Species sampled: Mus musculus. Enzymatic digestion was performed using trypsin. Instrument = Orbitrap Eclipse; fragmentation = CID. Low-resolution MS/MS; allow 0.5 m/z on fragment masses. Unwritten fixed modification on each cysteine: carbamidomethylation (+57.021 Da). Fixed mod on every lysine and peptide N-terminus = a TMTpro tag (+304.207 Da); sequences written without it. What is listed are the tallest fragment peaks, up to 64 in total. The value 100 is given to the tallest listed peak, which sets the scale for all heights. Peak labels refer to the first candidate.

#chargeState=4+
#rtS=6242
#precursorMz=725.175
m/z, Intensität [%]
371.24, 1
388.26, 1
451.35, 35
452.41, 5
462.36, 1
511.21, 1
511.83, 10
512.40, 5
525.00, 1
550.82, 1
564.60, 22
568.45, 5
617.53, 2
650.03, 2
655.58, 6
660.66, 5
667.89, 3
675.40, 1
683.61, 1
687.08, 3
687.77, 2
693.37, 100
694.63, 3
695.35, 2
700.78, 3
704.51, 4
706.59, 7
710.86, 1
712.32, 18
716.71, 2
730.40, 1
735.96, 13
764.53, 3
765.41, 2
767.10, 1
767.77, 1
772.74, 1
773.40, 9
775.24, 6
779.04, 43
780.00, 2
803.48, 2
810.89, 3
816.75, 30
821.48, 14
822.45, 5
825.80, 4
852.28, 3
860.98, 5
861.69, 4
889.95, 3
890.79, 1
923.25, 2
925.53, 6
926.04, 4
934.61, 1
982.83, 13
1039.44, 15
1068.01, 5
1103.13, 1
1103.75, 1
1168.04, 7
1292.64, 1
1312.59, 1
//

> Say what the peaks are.
y1 +K (451.35); y2 +L (564.60); y3 +E (693.37); y4 +A (764.53); y5 +G (821.48); y14^2 (889.95); b4^2 (511.83); b7^2 +PSL (660.66); b9^2 +TQ (775.24); b10^2 +T (825.80); b11^2 +A (860.98); b12^2 +E (925.53); b13^2 +N (982.83); b14^2 +I (1039.44); b10-H2O^2 (816.75); y1+i (452.41); y4+i (765.41); y5+i (822.45)

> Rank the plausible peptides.
ADKVPSLTQTAENIGAELK (prob. 99%)

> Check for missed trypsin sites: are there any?
1, after K3.